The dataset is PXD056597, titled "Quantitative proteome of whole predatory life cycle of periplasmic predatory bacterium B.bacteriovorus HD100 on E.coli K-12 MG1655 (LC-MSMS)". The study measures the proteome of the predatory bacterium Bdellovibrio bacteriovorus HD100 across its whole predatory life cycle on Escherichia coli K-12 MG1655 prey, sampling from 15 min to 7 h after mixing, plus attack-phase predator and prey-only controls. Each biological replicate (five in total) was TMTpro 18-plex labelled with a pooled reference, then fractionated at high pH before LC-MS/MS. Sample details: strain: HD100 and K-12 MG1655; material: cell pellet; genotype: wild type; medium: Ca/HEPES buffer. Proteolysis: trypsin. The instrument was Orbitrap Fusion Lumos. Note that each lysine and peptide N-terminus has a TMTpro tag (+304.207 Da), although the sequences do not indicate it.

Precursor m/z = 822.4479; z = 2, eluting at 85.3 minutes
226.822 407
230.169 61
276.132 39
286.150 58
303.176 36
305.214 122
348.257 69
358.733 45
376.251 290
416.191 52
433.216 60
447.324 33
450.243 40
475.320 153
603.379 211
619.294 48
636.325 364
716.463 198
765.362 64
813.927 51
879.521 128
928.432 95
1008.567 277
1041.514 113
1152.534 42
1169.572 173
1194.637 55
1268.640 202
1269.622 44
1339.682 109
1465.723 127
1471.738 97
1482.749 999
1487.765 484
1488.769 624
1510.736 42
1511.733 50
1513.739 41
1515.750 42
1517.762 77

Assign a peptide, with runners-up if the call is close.
#1 AVQLYEWFQR (confidence 0.99)

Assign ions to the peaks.
276.132 = int FQ | 286.150 = y2-NH3 | 303.176 = y2 | 305.214 = whole tag | 348.257 = a1 | 376.251 = b1 | 433.216 = y3-NH3 | 447.324 = a2 | 450.243 = y3 | 475.320 = b2 | 603.379 = b3 | 619.294 = y4-NH3 | 636.325 = y4 | 716.463 = b4 | 765.362 = y5 | 813.927 = p-NH3 2+ | 879.521 = b5 | 928.432 = y6 | 1008.567 = b6 | 1041.514 = y7 | 1152.534 = y8-NH3 | 1169.572 = y8 | 1194.637 = b7 | 1268.640 = y9

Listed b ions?
b1, b2, b3, b4, b5, b6 and b7.

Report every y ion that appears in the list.
y2, y3, y4, y5, y6, y7, y8 and y9.

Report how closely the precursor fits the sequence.
Theoretical m/z 822.4469; mass error +1.2 ppm.

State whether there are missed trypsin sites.
Count: 0.